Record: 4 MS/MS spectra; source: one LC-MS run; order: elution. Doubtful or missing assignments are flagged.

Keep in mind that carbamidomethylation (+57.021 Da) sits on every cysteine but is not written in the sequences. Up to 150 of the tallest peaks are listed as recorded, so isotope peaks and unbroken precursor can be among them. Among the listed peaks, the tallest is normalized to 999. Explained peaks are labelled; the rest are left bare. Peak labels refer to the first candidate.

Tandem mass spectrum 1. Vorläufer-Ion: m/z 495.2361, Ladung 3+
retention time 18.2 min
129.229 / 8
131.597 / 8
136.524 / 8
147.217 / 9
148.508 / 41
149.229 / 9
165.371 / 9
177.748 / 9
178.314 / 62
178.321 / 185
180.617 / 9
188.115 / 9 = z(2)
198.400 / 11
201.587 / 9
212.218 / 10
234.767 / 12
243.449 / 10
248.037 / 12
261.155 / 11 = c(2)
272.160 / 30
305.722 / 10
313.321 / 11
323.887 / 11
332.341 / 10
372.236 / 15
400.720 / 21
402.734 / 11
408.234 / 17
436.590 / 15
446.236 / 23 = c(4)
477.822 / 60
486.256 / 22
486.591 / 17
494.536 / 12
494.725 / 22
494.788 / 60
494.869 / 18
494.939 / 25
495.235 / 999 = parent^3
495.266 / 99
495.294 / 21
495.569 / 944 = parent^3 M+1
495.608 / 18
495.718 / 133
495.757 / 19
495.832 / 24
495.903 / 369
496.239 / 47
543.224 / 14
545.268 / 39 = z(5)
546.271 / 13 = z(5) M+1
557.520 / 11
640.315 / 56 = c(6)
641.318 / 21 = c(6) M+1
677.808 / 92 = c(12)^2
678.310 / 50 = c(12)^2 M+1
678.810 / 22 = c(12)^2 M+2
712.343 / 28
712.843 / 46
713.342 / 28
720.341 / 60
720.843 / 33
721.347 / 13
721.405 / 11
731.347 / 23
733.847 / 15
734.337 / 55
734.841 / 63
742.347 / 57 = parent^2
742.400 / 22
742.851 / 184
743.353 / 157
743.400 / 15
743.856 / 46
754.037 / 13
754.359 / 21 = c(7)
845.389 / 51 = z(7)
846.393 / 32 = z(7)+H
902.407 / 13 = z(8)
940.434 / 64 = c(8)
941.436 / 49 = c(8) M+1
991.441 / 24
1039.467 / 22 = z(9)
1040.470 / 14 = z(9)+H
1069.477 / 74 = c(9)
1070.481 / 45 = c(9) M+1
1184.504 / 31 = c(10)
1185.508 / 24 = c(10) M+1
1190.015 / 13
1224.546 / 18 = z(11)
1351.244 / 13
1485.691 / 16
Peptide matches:
1) DKQGHGNWEDIGK: confident
Chemical formula: C63H94N20O22 | Mass error: +0.9 ppm | Matched intensity: 53% | Cleavages seen: 10 of 12 | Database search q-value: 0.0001

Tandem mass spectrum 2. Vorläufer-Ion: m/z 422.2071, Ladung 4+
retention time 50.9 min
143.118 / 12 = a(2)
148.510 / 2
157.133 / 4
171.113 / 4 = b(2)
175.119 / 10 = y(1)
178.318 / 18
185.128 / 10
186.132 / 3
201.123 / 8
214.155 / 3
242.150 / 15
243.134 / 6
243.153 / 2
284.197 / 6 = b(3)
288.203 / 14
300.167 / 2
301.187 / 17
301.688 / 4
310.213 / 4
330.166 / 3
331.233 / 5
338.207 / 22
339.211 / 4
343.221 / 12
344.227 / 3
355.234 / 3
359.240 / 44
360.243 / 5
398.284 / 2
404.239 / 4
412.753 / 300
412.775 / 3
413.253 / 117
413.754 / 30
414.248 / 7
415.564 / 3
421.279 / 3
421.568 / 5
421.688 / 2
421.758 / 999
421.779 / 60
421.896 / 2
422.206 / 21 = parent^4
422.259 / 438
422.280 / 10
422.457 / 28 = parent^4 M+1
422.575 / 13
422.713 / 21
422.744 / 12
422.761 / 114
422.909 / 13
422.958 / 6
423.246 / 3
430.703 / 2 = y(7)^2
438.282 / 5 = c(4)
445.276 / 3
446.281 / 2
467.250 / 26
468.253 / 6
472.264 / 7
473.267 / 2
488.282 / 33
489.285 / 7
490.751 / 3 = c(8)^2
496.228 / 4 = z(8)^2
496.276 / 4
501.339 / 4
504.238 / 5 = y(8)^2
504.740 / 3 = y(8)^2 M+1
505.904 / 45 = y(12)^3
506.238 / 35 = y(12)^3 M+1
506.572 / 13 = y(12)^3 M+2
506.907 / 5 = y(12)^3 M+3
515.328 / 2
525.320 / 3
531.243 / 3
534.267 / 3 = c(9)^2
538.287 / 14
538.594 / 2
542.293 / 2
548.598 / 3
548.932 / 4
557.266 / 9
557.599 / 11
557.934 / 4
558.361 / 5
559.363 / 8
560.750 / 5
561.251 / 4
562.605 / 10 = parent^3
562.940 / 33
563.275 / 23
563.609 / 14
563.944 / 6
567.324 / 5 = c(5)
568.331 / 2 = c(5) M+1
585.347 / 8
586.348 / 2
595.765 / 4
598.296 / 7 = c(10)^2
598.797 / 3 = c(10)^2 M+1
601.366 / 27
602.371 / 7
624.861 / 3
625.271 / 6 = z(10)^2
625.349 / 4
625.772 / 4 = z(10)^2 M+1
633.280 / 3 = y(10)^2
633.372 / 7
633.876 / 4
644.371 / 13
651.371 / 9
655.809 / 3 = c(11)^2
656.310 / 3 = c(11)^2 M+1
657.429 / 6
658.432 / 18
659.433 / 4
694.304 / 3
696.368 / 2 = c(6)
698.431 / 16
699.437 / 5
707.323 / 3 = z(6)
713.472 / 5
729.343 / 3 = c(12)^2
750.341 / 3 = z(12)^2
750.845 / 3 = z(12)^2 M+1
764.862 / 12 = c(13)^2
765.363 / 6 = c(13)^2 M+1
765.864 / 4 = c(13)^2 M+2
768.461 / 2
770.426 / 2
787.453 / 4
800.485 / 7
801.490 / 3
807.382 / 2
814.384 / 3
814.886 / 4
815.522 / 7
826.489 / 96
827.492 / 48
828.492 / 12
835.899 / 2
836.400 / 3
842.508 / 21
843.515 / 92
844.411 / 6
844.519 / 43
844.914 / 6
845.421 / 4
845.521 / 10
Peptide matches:
1) GILHEEFHSQDFAR: probable
Chemical formula: C75H108N22O23 | Mass error: +2.1 ppm | Matched intensity: 8% | Cleavages seen: 12 of 13 | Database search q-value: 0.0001

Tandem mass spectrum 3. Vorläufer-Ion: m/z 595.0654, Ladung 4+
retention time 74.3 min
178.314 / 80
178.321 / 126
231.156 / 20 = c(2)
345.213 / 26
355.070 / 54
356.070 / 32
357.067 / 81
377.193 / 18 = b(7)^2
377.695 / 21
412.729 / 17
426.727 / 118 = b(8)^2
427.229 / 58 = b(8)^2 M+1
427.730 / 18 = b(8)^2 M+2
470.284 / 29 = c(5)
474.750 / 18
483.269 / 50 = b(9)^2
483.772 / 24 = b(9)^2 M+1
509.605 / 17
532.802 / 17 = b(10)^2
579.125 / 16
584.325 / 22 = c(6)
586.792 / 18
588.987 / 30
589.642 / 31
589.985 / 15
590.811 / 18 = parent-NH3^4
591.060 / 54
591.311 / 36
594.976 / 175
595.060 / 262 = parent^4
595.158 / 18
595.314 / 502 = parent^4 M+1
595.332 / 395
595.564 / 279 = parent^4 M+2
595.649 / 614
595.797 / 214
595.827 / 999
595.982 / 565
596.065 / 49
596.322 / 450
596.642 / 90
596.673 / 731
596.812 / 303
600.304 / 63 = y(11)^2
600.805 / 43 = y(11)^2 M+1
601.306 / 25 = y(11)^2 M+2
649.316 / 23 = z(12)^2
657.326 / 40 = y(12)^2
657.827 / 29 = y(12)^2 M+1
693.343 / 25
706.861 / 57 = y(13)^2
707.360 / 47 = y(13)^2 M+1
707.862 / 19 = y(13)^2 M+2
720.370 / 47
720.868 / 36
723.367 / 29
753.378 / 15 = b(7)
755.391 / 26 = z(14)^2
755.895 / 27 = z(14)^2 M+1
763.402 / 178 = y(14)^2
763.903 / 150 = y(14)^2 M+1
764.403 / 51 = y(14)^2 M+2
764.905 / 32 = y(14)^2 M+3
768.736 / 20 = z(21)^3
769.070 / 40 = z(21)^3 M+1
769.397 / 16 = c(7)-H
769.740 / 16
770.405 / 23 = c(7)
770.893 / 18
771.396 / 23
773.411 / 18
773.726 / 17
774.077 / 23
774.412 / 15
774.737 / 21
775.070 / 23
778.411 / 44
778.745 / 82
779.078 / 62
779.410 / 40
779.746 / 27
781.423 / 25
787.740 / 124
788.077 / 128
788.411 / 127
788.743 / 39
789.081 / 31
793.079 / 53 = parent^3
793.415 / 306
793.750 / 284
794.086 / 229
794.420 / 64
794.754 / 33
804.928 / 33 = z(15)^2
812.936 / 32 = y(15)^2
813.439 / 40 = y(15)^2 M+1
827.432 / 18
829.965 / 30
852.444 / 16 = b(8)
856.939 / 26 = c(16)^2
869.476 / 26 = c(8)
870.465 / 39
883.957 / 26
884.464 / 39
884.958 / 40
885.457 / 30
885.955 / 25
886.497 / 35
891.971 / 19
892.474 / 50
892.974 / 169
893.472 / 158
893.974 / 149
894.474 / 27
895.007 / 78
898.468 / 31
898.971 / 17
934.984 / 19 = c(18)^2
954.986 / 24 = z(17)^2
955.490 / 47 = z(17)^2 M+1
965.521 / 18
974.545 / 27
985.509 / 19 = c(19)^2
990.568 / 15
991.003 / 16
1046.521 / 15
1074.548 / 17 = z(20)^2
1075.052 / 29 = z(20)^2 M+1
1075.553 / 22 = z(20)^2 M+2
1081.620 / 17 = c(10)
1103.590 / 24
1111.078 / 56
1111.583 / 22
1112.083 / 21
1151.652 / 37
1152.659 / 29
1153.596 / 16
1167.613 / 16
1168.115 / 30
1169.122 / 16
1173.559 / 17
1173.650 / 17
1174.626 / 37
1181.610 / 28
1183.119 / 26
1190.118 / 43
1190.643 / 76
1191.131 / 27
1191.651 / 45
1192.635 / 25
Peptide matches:
1) GRAPANWVLVNGETETGVTLHR: confident
Chemical formula: C103H165N33O32 | Mass error: +1.1 ppm | Matched intensity: 24% | Cleavages seen: 12 of 21 | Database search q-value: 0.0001

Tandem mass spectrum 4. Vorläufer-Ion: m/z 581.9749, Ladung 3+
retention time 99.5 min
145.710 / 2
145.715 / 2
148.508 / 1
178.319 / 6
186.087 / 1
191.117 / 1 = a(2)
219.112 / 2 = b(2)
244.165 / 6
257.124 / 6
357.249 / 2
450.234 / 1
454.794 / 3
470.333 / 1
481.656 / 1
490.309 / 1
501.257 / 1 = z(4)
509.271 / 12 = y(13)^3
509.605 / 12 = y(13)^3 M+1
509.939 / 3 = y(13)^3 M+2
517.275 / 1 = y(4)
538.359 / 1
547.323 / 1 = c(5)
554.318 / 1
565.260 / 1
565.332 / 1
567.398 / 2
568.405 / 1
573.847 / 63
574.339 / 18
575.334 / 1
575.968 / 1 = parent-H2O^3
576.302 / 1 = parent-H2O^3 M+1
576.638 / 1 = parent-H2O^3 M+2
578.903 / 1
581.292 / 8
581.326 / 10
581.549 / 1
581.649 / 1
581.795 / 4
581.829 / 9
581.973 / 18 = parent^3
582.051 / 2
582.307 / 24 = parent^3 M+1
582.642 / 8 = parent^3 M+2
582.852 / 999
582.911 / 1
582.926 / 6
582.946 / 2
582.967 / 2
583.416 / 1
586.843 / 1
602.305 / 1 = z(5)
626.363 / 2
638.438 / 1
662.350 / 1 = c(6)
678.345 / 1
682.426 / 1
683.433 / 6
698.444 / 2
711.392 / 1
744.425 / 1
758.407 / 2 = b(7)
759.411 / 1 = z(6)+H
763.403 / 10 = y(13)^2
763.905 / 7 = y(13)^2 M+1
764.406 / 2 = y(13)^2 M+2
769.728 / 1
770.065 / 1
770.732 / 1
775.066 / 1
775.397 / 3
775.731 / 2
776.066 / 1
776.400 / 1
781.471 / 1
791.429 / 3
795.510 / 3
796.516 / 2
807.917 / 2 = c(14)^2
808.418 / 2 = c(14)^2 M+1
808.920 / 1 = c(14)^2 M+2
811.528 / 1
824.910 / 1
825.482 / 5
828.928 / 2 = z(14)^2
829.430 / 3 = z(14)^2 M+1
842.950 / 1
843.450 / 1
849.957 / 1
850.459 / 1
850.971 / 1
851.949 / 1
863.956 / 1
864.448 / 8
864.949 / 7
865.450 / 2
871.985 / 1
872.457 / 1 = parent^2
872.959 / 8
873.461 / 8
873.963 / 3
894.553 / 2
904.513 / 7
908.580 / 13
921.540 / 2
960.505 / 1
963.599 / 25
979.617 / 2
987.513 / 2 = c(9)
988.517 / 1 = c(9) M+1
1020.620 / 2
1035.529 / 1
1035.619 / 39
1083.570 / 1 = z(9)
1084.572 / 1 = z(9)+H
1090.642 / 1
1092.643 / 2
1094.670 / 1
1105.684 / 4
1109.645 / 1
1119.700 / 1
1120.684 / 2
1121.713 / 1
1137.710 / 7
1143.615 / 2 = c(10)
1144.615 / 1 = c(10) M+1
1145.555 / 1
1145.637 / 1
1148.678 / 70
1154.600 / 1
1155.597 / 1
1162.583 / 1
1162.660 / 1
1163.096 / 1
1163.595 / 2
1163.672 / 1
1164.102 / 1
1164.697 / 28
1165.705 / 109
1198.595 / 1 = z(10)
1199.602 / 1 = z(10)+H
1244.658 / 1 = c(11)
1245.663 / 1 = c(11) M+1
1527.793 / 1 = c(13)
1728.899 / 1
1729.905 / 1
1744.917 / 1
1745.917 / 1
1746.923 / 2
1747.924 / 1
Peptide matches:
1) AFPTIDIPDRTWPSK: likely
2) AFPTIDLPDRTWPSK: unlikely
These differ only by I and L, which have the same mass.
Further peaks fit a co-eluting peptide: QGAPLDIILPK [z=2] - b(2) 186.087, y(2) 244.165, b(3) 257.124, y(3) 357.249, y(4) 470.333, y(5) 583.416, y(6) 698.444, y(7) 811.528, y(8) 908.580, b(9) 921.540, y(9) 979.617

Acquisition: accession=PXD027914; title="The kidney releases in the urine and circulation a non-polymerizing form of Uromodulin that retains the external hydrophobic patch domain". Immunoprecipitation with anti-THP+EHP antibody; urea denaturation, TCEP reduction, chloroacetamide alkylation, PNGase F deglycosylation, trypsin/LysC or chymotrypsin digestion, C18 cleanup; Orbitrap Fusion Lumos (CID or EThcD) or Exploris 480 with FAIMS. Conditions of this sample: organism: Homo sapiens; method: Orbitrap Fusion Lumos, trypsin digest, EThcD. Digestion: trypsin. Fragmented by EThcD.